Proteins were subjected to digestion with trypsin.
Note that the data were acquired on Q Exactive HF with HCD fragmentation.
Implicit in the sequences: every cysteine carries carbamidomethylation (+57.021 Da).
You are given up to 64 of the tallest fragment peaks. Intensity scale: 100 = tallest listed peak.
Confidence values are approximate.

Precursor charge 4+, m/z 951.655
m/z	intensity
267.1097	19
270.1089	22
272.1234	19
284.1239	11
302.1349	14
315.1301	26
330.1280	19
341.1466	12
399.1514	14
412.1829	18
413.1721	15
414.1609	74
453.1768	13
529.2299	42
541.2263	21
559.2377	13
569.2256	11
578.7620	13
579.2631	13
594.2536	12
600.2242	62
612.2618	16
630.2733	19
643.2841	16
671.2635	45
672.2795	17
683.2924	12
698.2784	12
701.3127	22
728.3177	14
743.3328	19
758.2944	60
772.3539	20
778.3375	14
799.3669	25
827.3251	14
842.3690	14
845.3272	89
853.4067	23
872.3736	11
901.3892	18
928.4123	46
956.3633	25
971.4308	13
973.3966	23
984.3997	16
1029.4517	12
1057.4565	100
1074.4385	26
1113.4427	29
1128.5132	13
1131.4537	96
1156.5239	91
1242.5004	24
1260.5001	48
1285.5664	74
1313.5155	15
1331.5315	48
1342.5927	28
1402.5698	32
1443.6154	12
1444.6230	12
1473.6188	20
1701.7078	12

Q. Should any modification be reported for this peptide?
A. No modification to report.

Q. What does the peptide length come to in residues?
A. Length: 38 residues.

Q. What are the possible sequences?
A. NAEAGREAEEVEGTEEAGAETAEAAAEGTQSSAGEHEE - 0.99

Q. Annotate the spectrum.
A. 414.16 y3, 600.22 y5, 671.26 y6, 758.29 y7, 845.33 y8, 973.40 y9, 1074.44 y10, 1131.45 y11, 1260.50 y12, 1331.53 y13, 1402.57 y14, 1473.62 y15, 315.13 b3, 799.37 b8, 928.41 b9, 1057.46 b10, 529.23 b10++, 1156.52 b11, 578.76 b11++, 1285.57 b12, 643.28 b12++, 1342.59 b13, 1443.62 b14, 1701.71 b16, 827.33 y8-H2O, 956.36 y9-NH3, 1113.44 y11-H2O, 1242.50 y12-H2O, 1313.52 y13-H2O, 778.34 b15-NH3++, 1029.45 a10, 267.11 int EH, 272.12 int AEA, 284.12 int AET-H2O, 302.13 int AET, 330.13 int EAE, 579.26 b11++ M+1, 1444.62 b14 M+1

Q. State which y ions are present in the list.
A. y3, y5, y6, y7, y8, y9, y10, y11, y12, y13, y14 and y15.

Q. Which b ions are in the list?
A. b3, b8, b9, b10, b11, b12, b13, b14 and b16.

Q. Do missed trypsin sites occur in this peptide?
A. 1 (after R6).